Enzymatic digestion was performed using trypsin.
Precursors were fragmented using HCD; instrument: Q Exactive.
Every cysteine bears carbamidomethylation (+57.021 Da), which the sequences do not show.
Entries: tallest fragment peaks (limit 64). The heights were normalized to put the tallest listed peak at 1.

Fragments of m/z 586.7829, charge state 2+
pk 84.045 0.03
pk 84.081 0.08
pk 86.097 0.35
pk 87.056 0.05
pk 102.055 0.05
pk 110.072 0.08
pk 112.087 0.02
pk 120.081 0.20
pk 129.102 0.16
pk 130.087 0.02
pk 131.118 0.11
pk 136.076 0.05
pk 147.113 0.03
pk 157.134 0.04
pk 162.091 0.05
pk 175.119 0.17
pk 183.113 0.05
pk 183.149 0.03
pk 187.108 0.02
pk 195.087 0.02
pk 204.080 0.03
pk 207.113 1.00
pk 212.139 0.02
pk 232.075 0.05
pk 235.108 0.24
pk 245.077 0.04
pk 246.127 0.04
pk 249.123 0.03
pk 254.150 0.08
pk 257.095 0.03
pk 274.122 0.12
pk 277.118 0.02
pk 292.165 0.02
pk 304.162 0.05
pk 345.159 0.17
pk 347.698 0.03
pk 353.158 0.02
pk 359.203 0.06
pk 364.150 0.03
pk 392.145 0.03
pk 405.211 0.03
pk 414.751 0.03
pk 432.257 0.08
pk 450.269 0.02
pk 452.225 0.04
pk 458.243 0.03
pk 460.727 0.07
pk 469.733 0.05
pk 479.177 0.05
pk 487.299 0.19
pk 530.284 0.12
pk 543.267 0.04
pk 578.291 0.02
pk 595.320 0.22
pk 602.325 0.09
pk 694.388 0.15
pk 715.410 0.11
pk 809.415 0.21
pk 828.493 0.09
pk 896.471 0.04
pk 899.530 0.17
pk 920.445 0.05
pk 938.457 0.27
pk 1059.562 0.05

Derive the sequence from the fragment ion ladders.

At charge 2+, a precursor m/z of 586.7829 gives a neutral mass of 1171.551 Da.

y series, C-terminal residue first, counted from water plus a proton (19.018):
y1 175.119: +156.101 = R
y2 304.162: +129.043 = E
y3 432.257: +128.095 = K
y4 595.320: +163.063 = Y
y5 694.388: +99.068 = V
y6 809.415: +115.027 = D
y7 938.457: +129.042 = E
From the final y ion to the full peptide (MH+): 234.10 = maybe A + Y, or F + S, or H + P; order not shown

The b series is read from the N-terminus and starts from a proton (1.007):
b2 235.108: +234.101 = maybe A + Y, or F + S, or H + P; order not shown
b3 364.150: +129.042 = E
b4 479.177: +115.027 = D

From these steps alone: [234.101]EDVYKER.

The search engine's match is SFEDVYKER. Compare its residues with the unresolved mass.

SF accounts for the 234.101 gap (calc. 234.100).
Calculated mass 1171.551 Da; observed 1171.551 Da.

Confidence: high
Identified fragments: {"175.119": "y_1", "304.162": "y_2", "432.257": "y_3", "595.320": "y_4", "694.388": "y_5", "347.698": "y_5(2+)", "809.415": "y_6", "405.211": "y_6(2+)", "938.457": "y_7", "469.733": "y_7(2+)", "543.267": "y_8(2+)", "235.108": "b_2", "364.150": "b_3", "479.177": "b_4", "578.291": "y_4-17", "920.445": "y_7-18", "460.727": "y_7-18(2+)", "207.113": "a_2", "245.077": "internal-ED", "249.123": "internal-FE-28", "277.118": "internal-FE", "292.165": "internal-YK", "392.145": "internal-FED", "84.045": "imm. E-18", "84.081": "imm. K-17", "102.055": "imm. E", "112.087": "imm. R-17", "120.081": "imm. F", "136.076": "imm. Y"}
Another precursor seems to contribute: ICALLDKPSR (2+, m/z 586.83): b_2 274.122, b_3 345.159, y_3 359.203, b_4 458.243, y_4 487.299, y_5 602.325, y_6 715.410, y_7 828.493, y_8 899.530, y_9 1059.562